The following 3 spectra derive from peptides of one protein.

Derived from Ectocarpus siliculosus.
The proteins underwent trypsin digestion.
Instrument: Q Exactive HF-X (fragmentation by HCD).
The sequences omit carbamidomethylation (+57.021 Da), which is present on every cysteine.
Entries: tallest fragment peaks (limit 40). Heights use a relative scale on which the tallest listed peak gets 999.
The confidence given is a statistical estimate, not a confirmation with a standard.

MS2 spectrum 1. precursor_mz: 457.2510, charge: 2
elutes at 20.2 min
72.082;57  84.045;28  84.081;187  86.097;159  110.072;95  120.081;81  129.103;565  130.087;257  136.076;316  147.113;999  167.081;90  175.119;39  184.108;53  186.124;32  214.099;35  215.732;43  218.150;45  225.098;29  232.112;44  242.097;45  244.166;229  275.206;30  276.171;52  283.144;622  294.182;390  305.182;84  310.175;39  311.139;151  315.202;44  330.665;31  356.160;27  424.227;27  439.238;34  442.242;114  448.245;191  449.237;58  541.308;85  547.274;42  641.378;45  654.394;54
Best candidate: QMIVHSAK
Match confidence: very high, 99%
Marked peaks: 147.11 (y1); 129.10 (y1-H2O); 130.09 (y1-NH3); 448.25 (precursor-H2O 2+); 84.08 (Imm-K-NH3); 86.10 (Imm-L/I); 442.24 (y4); 110.07 (Imm-H); 541.31 (y5); 305.18 (y3); 72.08 (Imm-V); 654.39 (y6); 242.10 (b2-H2O); 218.15 (y2); 232.11 (a2); 225.10 (int HS); 84.05 (Imm-Q-NH3); 356.16 (b3-NH3); 424.23 (y4-H2O)

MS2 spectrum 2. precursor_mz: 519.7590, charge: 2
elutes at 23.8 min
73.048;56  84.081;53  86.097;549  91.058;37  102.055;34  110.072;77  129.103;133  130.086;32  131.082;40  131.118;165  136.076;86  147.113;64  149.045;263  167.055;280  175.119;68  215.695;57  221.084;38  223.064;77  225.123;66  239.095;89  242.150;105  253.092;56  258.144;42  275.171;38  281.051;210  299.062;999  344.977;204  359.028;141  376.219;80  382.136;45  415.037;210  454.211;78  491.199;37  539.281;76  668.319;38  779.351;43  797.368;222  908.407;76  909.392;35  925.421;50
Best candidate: IQEEYTQK
Match confidence: very high, 99%
Marked peaks: 86.10 (Imm-L/I); 797.37 (y6); 129.10 (y1-H2O); 242.15 (b2); 136.08 (Imm-Y); 376.22 (y3); 454.21 (y7-H2O 2+); 908.41 (y7-NH3); 539.28 (y4); 225.12 (b2-NH3); 147.11 (y1); 84.08 (Imm-K-NH3); 925.42 (y7); 779.35 (y6-H2O); 258.14 (y2-NH3); 668.32 (y5); 275.17 (y2); 102.06 (Imm-E); 130.09 (y1-NH3)

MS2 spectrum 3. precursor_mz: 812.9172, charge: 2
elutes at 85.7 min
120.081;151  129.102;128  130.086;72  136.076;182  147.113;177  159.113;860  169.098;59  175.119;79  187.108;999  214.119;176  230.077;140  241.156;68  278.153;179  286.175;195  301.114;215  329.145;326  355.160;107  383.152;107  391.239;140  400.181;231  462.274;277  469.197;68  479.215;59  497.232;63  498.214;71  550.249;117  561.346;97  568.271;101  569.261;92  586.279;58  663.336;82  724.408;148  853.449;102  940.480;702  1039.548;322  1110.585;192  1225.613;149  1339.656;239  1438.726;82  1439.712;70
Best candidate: SVVNDAVSEYVALMK
Match confidence: very high, 99%
Marked peaks: 187.11 (b2); 159.11 (a2); 940.48 (y8); 329.15 (int VND); 1039.55 (y9); 462.27 (y4); 1339.66 (y12); 400.18 (int VNDA); 301.11 (int NDA); 286.18 (b3); 1110.59 (y10); 136.08 (Imm-Y); 278.15 (y2); 147.11 (y1); 214.12 (int VN); 1225.61 (y11); 724.41 (y6); 230.08 (int ND); 391.24 (y3); 129.10 (y1-H2O); 853.45 (y7); 568.27 (b6-H2O); 561.35 (y5); 569.26 (b6-NH3); 1438.73 (y13); 130.09 (y1-NH3); 497.23 (b5-H2O); 169.10 (b2-H2O); 479.22 (int VSEY); 586.28 (b6)

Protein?
Uncharacterized protein (Esi_0062_0090, D8LR53).

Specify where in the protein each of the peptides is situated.
QMIVHSAK (40-47), IQEEYTQK (50-57), SVVNDAVSEYVALMK (142-156).

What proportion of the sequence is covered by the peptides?
They cover 14% of the protein, 31 of its 223 residues.